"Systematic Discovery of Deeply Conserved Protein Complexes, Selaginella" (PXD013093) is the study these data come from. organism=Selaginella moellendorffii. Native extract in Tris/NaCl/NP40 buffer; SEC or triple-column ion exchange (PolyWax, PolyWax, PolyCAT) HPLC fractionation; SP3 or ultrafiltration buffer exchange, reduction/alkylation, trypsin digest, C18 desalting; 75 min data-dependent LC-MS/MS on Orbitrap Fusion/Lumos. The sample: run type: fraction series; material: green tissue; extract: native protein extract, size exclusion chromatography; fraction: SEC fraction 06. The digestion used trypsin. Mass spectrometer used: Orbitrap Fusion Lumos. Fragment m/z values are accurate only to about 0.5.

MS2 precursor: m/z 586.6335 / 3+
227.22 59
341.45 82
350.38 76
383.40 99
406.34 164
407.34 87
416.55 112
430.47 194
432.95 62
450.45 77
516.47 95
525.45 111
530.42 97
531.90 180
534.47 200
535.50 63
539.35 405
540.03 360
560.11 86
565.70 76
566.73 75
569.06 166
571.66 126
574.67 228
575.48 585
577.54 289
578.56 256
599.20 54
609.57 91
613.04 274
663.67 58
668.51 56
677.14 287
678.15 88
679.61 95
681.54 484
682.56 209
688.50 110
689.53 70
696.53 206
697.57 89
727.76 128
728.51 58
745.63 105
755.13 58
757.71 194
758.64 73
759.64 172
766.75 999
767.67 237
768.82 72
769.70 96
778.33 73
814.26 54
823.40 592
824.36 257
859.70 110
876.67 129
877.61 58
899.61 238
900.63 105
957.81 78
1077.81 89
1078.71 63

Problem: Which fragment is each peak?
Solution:
ion	m/z
y4	406.34
y5 +Q	534.47
y6 +F	681.54
y6(2+)	341.45
y7 +W[+31.9898]	899.61
y7(2+)	450.45
y8(2+) +Y	531.90
y9(2+) +S	575.48
y11(2+) +PE	688.50
y12(2+) +R	766.75
y13(2+) +L	823.40
b2 +IL	227.22
b3 +R	383.40
b5 +PE	609.57
b6 +S	696.53
b7 +Y	859.70
b7(2+)	430.47
b8 +W[+31.9898]	1077.81
b8(2+)	539.35
b9(2+) +F	613.04
b10(2+) +Q	677.14
b11(2+) +T	727.76
b12(2+) +T	778.33
y5-H2O	516.47
b8-H2O(2+)	530.42
y11-H2O(2+) or b6-NH3	679.61
y5+i	535.50
y6+i	682.56
b6+i	697.57
y7+i	900.63
b8+i	1078.71

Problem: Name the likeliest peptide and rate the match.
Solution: ILRPESYW[+31.9898]FQTTGK, 90%

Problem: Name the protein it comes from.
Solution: Photosystem I reaction center subunit IV (SELMODRAFT_49753, D8S8J0), residues 24 to 37.

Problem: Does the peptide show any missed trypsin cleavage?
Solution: There are none.

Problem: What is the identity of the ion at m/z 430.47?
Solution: At m/z 430.47 the ion is b7(2+), which denotes the first 7 residues (ILRPESY), charge 2+.